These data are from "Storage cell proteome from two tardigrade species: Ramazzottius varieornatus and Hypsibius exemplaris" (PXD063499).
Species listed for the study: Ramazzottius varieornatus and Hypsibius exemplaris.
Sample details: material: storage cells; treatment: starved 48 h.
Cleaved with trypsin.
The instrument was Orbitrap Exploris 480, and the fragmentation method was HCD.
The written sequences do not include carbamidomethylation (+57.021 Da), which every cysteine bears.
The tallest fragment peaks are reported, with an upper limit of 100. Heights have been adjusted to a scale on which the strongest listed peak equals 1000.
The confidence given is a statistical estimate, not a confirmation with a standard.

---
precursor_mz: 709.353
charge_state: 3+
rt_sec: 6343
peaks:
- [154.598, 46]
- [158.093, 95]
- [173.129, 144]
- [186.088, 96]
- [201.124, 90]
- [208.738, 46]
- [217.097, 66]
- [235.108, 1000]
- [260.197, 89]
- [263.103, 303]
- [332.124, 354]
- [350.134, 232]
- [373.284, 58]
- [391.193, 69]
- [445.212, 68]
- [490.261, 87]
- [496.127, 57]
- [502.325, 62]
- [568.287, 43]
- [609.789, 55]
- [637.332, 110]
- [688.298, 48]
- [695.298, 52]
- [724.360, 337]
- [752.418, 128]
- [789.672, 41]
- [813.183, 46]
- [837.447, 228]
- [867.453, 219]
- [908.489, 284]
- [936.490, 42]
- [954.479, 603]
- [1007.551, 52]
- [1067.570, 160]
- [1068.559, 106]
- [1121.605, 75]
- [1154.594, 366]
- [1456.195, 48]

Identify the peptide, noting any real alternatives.
NALDQYQATNVAISFVSER
Estimated confidence: 99%
Could also be: n/a

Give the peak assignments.
391.193: y_3+; 490.261: y_4+; 637.332: y_5+; 724.360: y_6+; 837.447: y_7+; 908.489: y_8+; 1007.551: y_9+; 1121.605: y_10+; 186.088: b_2+; 688.298: b_6-NH3+; 158.093: a_2+

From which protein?
SEA domain-containing protein (RvY_16129-2, A0A1D1VXD7, Ramazzottius varieornatus), residues 58 to 76.

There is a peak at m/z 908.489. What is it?
Identity of m/z 908.489: y_8+ - the last 8 residues (AISFVSER), charge 1+.

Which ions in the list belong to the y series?
y3, y4, y5, y6, y7, y8, y9 and y10.

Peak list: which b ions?
b2.